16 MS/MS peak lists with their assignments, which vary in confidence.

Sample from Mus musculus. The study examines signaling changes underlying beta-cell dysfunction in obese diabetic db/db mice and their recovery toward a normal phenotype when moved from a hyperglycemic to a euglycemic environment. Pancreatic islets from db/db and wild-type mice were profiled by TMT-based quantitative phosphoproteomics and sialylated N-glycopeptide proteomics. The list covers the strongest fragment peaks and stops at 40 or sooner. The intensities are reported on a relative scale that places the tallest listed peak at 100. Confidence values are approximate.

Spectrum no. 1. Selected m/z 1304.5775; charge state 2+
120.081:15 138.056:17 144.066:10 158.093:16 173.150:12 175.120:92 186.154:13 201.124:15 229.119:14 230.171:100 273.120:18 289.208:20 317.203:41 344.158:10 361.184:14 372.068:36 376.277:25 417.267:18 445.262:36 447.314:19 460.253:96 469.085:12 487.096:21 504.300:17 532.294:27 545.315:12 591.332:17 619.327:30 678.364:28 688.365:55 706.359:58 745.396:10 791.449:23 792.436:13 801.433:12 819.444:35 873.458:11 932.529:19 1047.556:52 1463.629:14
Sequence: [+229.1629]-SQSSSLLDMGNMS[+79.9663]ASDLDVADR
Match probability: 0.55
Competing matches: [+229.1629]-SQSSSLLDMGNMSAS[+79.9663]DLDVADR, probability 0.45
Too few site-determining ions to place the modification firmly.
Peak labels (best match):
y1-NH3	158.093
y1	175.120
int SL	201.124
int LD	229.119
whole tag	230.171
y2-NH3	273.120
a1	289.208
b1	317.203
y3-NH3	344.158
y3	361.184
a2	417.267
b2	445.262
y4	460.253
a3	504.300
b3	532.294
a4	591.332
b4	619.327
a5	678.364
y6	688.365
b5	706.359
a6	791.449
b6-H2O	801.433
b6	819.444
b7	932.529
b8	1047.556

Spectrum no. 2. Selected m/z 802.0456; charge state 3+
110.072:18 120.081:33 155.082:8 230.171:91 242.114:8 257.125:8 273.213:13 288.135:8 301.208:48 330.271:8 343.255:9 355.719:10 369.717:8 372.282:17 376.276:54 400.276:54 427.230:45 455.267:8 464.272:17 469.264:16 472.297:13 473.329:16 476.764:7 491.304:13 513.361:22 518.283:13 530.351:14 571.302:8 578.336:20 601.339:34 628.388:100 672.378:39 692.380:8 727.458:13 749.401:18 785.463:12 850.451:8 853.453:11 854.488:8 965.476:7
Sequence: [+229.1629]-LEEALS[+79.9663]TEGAEDTGNSDK[+229.1629]
Match probability: 0.80
Competing matches: [+229.1629]-LEEALST[+79.9663]EGAEDTGNSDK[+229.1629], probability 0.20
Too few site-determining ions to place the modification firmly.
Peak labels (best match):
whole tag	230.171
b1	343.255
y1	376.276
b2	472.297
y2	491.304
y3	578.336
b3	601.339
b4	672.378
y4	692.380
y5	749.401
b5	785.463
y6	850.451
b6-H3PO4	854.488
y7	965.476

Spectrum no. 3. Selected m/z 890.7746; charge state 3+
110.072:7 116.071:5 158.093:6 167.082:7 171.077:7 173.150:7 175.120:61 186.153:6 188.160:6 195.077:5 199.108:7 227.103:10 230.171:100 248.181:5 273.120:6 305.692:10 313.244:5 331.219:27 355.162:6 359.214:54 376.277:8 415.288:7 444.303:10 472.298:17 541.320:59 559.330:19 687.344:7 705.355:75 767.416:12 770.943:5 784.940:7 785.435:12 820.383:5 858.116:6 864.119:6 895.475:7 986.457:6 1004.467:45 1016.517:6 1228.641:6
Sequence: unknown

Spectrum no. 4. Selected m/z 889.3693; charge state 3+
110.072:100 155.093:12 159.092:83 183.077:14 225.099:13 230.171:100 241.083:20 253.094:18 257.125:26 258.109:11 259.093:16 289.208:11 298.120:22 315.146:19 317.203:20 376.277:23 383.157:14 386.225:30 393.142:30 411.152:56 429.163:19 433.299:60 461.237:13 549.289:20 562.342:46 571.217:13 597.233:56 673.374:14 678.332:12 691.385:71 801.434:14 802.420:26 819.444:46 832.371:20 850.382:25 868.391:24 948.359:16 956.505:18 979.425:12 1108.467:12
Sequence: [+229.1629]-SS[+79.9663]YEGDEEEEMDHQEEGK[+229.1629]
Match probability: 0.90
Competing matches: [+229.1629]-S[+79.9663]SYEGDEEEEMDHQEEGK[+229.1629], probability 0.05
Too few site-determining ions to place the modification firmly.
PTMs: a TMT 6/10/11-plex tag on the N-terminus, phosphorylation on S2 and a TMT 6/10/11-plex tag on K18
Peak labels (best match):
immonium H	110.072
int DH-CO	225.099
whole tag	230.171
int EE-H2O	241.083
int DH	253.094
int QE	258.109
int EE	259.093
a1	289.208
b1	317.203
y1	376.277
b2-H3PO4	386.225
y2	433.299
b3-H3PO4	549.289
y3	562.342
y4-H2O	673.374
b4-H3PO4	678.332
y4	691.385
y5-H2O	801.434
y5-NH3	802.420
y5	819.444
b6-H3PO4	850.382
b6	948.359
y6	956.505
b7-H3PO4	979.425
b8-H3PO4	1108.467

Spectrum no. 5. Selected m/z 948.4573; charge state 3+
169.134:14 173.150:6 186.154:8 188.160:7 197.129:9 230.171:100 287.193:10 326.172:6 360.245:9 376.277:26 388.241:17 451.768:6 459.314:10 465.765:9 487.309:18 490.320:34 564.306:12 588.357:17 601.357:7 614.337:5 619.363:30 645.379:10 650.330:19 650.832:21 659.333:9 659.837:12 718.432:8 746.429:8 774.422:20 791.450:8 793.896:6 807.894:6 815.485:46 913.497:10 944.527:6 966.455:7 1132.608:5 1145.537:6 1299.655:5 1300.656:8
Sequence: [+229.1629]-GTVTGERQS[+79.9663]GDGQESTEPVENK[+229.1629]
Match probability: 0.98
PTMs: a TMT 6/10/11-plex tag on the N-terminus, phosphorylation on S9 and a TMT 6/10/11-plex tag on K22
Peak labels:
int PV-CO	169.134
int PV	197.129
whole tag	230.171
b1	287.193
int EPV	326.172
a2	360.245
y1	376.277
b2	388.241
a3	459.314
b7++	465.765
b3	487.309
y2	490.320
b9-H3PO4++	564.306
b4	588.357
y3-H2O	601.357
y3	619.363
b5	645.379
b11-H3PO4++	650.330
b11-H3PO4++ M+1	650.832
y4	718.432
a6	746.429
b6	774.422
y5	815.485
b7-NH3	913.497
y6	944.527
y8	1132.608
b11-H3PO4	1299.655
b11-H3PO4 M+1	1300.656

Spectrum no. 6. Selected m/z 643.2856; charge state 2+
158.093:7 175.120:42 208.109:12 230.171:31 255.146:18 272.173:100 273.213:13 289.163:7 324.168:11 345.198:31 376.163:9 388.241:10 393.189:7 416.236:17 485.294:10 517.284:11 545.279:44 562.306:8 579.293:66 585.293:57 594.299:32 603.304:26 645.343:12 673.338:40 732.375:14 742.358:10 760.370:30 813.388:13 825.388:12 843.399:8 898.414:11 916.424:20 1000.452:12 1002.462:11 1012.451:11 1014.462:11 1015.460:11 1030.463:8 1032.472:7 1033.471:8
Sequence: [+229.1629]-DAEQSSS[+79.9663]PR
Match probability: 0.95
PTMs: a TMT 6/10/11-plex tag on the N-terminus and phosphorylation on S7
Peak labels:
y1-NH3	158.093
y1	175.120
whole tag	230.171
y2-NH3	255.146
y2	272.173
b1	345.198
a2	388.241
b2	416.236
a3	517.284
b3	545.279
prec-H3PO4++	594.299
a4	645.343
b4	673.338
a5	732.375
b5-H2O	742.358
b5	760.370
y8-H3PO4	843.399
b7-H3PO4	916.424

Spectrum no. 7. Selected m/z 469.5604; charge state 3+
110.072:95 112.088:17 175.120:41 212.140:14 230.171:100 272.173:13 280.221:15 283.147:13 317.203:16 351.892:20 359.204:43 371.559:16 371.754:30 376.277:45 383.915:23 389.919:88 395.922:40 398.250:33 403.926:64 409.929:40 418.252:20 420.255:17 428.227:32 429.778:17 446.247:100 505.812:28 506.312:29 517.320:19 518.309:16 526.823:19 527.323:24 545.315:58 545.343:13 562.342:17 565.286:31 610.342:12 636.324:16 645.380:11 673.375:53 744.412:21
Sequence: [+229.1629]-SEVQAHS[+79.9663]PSR
Match probability: 0.99
PTMs: a TMT 6/10/11-plex tag on the N-terminus and phosphorylation on S7
Peak labels:
immonium H	110.072
immonium R-NH3	112.088
y1	175.120
whole tag	230.171
y5-H3PO4++	283.147
b1	317.203
y3	359.204
a2	418.252
b2	446.247
a3	517.320
b3	545.315
y5-H3PO4	565.286
y6-H3PO4	636.324
a4	645.380
b4	673.375
b5	744.412

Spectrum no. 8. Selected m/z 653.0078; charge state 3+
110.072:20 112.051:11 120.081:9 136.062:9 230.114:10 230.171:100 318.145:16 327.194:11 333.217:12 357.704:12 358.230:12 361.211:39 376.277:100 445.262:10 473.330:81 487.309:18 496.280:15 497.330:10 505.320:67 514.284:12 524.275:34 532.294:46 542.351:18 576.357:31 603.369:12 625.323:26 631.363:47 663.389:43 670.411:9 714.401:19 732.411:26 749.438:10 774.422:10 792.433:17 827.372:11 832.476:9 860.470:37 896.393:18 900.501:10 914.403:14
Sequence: [+229.1629]-QSSVTQVTEQS[+79.9663]PK[+229.1629]
Match probability: 0.99
PTMs: a TMT 6/10/11-plex tag on the N-terminus, phosphorylation on S11 and a TMT 6/10/11-plex tag on K13
Peak labels:
int TQ	230.114
whole tag	230.171
b1	358.230
y1	376.277
b2	445.262
y2	473.330
b3-H2O	514.284
b3	532.294
y3-H3PO4	542.351
a4	603.369
b4	631.363
y4-H3PO4	670.411
b5-H2O	714.401
b5	732.411
a6	832.476
b6	860.470
y6-H3PO4	900.501

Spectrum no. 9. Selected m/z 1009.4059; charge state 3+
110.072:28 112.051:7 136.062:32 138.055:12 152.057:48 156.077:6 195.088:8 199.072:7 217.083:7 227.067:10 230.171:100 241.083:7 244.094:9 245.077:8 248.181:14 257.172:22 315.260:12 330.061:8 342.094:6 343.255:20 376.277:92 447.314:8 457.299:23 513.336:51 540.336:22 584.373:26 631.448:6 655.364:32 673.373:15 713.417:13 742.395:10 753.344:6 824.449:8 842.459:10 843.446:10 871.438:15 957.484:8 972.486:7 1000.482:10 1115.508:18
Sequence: unassigned

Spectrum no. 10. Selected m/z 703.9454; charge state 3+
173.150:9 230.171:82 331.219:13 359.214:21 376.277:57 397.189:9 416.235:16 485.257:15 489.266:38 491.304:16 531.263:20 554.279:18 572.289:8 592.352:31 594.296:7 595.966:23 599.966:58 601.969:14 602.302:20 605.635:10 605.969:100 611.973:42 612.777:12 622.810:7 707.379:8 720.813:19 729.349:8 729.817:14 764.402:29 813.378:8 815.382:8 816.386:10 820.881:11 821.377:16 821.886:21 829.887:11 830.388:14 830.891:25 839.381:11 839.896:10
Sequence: [+229.1629]-EGS[+79.9663]SS[+79.9663]S[+79.9663]EGRGDTDK[+229.1629]
Match probability: 0.50
Competing matches: [+229.1629]-EGSS[+79.9663]S[+79.9663]S[+79.9663]EGRGDTDK[+229.1629], probability 0.35; [+229.1629]-EGS[+79.9663]S[+79.9663]S[+79.9663]SEGRGDTDK[+229.1629], probability 0.05; [+229.1629]-EGS[+79.9663]S[+79.9663]SS[+79.9663]EGRGDTDK[+229.1629], probability 0.05
Too few site-determining ions to place the modification firmly.
Peak labels (best match):
whole tag	230.171
a1	331.219
b1	359.214
y1	376.277
b2	416.235
b3-H3PO4	485.257
y7++	489.266
y2	491.304
b4-H3PO4	572.289
y3	592.352
y4	707.379
y5	764.402

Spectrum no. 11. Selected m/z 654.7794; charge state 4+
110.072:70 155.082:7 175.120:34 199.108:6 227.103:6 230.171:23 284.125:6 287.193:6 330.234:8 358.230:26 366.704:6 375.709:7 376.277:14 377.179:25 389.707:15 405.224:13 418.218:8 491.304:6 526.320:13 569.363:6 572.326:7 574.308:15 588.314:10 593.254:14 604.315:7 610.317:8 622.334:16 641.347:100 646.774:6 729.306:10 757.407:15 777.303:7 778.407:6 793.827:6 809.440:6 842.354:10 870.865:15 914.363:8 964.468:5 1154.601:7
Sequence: [+229.1629]-GAPADHGPEGSGGERHS[+79.9663]DTDSDR
Match probability: 0.90
Competing matches: [+229.1629]-GAPADHGPEGS[+79.9663]GGERHSDTDSDR, probability 0.05
Too few site-determining ions to place the modification firmly.
PTMs: a TMT 6/10/11-plex tag on the N-terminus and phosphorylation on S17
Peak labels (best match):
immonium H	110.072
int GP	155.082
y1	175.120
int PE-CO	199.108
int PE	227.103
whole tag	230.171
int PAD	284.125
b1	287.193
a2	330.234
b2	358.230
y3	377.179
b6++	389.707
b7++	418.218
b4	526.320
y5	593.254
b5	641.347
y14-H3PO4++	729.306
y22+++	777.303
b6	778.407
y15-H3PO4++	793.827
y16-H3PO4++	842.354
y17-H3PO4++	870.865
y8-H3PO4	914.363

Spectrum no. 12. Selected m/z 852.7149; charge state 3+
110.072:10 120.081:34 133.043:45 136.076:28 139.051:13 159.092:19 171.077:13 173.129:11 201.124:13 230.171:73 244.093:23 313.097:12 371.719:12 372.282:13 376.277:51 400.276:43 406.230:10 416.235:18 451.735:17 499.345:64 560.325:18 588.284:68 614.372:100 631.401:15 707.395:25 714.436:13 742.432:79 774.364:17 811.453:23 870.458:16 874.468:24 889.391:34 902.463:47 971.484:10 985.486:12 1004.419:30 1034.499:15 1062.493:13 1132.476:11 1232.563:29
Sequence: [+229.1629]-ADGDWDDQEVLDYFS[+79.9663]DK[+229.1629]
Match probability: 0.99
PTMs: a TMT 6/10/11-plex tag on the N-terminus, phosphorylation on S15 and a TMT 6/10/11-plex tag on K17
Peak labels:
immonium F	120.081
immonium Y	136.076
immonium W	159.092
whole tag	230.171
y1	376.277
b2	416.235
y3-H3PO4	560.325
b4	588.284
y4-H3PO4	707.395
b5	774.364
y5-H3PO4	870.458
b6	889.391
y6-H3PO4	985.486
b7	1004.419
b8	1132.476

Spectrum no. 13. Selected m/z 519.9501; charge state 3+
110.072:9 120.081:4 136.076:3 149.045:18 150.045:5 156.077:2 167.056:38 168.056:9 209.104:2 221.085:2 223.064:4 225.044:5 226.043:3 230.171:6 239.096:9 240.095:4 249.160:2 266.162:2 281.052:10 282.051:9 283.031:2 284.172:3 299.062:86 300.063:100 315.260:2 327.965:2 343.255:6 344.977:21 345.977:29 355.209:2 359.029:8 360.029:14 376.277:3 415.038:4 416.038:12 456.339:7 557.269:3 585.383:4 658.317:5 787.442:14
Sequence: not identified

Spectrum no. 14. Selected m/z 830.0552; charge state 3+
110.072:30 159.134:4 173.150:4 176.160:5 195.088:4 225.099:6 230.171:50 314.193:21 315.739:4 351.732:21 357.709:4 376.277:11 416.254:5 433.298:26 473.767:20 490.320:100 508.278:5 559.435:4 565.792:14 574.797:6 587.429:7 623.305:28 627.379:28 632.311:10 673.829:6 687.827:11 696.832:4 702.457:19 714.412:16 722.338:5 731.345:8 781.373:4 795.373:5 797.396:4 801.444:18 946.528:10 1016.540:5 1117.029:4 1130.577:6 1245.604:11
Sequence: [+229.1629]-K[+229.1629]DEDS[+79.9663]DDESQSSHGGK[+229.1629]
Match probability: 0.99
PTMs: a TMT 6/10/11-plex tag on the N-terminus, a TMT 6/10/11-plex tag on K1, phosphorylation on S5 and a TMT 6/10/11-plex tag on K16
Peak labels:
immonium H	110.072
int HG	195.088
int SH	225.099
whole tag	230.171
y4++	314.193
b2++	351.732
y5++	357.709
y1	376.277
b3++	416.254
y2	433.298
b4++	473.767
y3	490.320
b5-H3PO4++	508.278
a1	559.435
b6-H3PO4++	565.792
b1	587.429
b7-H3PO4++	623.305
y4	627.379
b8-H3PO4++	687.827
b2	702.457
y5	714.412
b9-H3PO4++	731.345
b10-H3PO4++	795.373
prec-H3PO4+++	797.396
y6	801.444
b4	946.528
y8	1016.540
b6-H3PO4	1130.577
b7-H3PO4	1245.604

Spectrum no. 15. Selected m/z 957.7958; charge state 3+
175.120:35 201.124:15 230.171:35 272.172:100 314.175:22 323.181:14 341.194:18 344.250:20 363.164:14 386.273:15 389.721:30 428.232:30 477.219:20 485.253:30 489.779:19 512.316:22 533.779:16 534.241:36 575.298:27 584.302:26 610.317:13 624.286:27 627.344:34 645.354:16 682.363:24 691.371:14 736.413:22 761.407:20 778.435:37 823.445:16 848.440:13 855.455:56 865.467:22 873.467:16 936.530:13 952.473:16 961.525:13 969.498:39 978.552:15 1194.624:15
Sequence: unidentified

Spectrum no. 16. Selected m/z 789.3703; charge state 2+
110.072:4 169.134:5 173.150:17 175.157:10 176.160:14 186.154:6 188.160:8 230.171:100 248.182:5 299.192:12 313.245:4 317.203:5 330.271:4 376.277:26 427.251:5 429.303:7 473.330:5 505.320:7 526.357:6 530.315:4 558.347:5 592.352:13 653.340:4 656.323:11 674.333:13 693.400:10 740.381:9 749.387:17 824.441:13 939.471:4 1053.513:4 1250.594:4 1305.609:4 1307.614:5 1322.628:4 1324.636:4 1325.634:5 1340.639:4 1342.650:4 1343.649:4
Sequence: [+229.1629]-S[+79.9663]QNDMTSEK[+229.1629]
Match probability: 0.99
PTMs: a TMT 6/10/11-plex tag on the N-terminus, phosphorylation on S1 and a TMT 6/10/11-plex tag on K9
Peak labels:
whole tag	230.171
y1	376.277
b2-H3PO4	427.251
y2	505.320
y3	592.352
b4-H3PO4	656.323
y4	693.400
prec-H3PO4++	740.381
y5	824.441
y6	939.471
y7	1053.513